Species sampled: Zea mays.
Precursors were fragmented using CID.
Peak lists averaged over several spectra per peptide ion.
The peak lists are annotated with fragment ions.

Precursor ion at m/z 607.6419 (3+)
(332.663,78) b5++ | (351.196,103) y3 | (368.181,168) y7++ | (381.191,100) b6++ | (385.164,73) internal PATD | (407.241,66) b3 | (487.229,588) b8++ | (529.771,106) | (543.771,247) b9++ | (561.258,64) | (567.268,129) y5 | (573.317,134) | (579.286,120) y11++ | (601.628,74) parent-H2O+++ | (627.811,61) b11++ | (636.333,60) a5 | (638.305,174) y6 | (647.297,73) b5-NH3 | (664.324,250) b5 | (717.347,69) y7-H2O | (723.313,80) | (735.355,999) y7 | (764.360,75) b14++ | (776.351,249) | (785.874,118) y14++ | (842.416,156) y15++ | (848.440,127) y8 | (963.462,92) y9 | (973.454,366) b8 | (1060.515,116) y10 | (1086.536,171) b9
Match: HIRPC[+57.0215]PPDIPATDGFK, 99%
Formula: C81H125N23O23S
Explained intensity: 88%